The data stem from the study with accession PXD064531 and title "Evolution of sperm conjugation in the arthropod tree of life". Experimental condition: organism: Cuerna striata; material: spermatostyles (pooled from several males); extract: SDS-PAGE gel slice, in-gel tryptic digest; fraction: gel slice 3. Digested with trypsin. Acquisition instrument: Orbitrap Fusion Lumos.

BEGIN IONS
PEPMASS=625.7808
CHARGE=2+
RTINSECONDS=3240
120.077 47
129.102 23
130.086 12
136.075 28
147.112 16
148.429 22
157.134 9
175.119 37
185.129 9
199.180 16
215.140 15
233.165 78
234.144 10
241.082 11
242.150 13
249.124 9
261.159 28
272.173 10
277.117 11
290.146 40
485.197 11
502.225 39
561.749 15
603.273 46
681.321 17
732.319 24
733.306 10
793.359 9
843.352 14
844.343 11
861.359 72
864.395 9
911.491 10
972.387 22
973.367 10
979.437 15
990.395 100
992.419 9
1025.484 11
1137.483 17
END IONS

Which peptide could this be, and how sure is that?
LFEEETPDDR
Confidence: 0.99
Other contenders: none found

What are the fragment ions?
175.119 y1, 290.146 y2, 502.225 y4, 603.273 y5, 732.319 y6, 861.359 y7, 990.395 y8, 261.159 b2, 485.197 y4-NH3, 843.352 y7-H2O, 972.387 y8-H2O, 973.367 y8-NH3, 233.165 a2, 249.124 int(FE-CO), 277.117 int(FE)

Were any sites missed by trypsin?
Zero missed sites.